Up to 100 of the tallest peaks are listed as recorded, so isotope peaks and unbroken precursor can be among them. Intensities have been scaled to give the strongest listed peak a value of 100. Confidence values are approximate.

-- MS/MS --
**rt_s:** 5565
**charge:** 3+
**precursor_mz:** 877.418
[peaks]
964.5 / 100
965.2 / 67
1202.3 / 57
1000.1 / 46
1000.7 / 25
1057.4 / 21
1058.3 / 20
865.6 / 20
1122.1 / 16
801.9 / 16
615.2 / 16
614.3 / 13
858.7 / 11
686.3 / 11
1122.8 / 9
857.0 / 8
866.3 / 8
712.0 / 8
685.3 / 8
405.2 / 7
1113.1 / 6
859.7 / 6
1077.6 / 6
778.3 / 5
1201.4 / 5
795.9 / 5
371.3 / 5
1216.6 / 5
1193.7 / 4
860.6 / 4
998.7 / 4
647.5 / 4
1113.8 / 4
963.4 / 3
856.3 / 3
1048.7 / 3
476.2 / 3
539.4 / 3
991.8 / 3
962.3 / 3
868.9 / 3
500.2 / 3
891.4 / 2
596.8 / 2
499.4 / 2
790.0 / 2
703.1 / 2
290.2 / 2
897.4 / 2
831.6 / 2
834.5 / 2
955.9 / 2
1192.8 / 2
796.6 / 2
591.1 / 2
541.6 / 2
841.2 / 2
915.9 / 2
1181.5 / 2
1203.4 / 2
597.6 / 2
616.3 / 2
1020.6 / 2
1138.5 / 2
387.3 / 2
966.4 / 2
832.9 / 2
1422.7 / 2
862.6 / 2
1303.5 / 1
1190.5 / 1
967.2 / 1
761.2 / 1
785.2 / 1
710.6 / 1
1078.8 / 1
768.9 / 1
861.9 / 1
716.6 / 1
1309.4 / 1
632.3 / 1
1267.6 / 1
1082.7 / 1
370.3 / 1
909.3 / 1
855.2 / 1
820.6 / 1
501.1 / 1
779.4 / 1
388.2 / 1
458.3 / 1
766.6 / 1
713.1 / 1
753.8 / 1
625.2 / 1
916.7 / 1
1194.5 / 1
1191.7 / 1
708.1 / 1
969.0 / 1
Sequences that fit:
1. QVC(+57.02)EDAPDNAVQLLGELMNQSHR(+6.02): near certain
Formula: C101[13C]6H174N34O39S2
Share of listed intensity explained: 55%
Bonds covered: 11 of 22
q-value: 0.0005
From protein: N-acetylgalactosamine kinase (Galk2, Q68FH4)
Protein positions: 347-369
Organism: Mus musculus
Fragment annotation:
mz,ion
405.2,y3
500.2,b4-NH3
501.1,b4-NH3+i
539.4,y9^2
614.3,b5-H2O
615.2,b5-NH3
616.3,b5-NH3+i
647.5,y5
685.3,b6-H2O
686.3,b6-NH3
703.1,b6
712.0,b13-H2O^2
778.3,y6
779.4,y6+i
801.9,y21^3 or y14^2
858.7,y15^2
891.4,y7
897.4,b8-H2O
964.5,y17^2
1000.1,y18^2
1057.4,y19^2
1077.6,y9
1122.1,y20^2
1202.3,y21^2
1216.6,b22-H2O^2

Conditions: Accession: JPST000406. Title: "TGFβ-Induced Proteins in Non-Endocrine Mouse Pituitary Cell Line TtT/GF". Source organism: Mus musculus. Sample conditions: strain: TtT/GF; material: cultured cells; silac mix: vehicle (light) and SB431542 TGFβ receptor I inhibitor (heavy); fraction: fraction 4. Peptides were produced with trypsin as the protease. The mass spectrometer used for acquisition was LTQ Orbitrap. Low-resolution MS/MS; allow 0.5 m/z on fragment masses.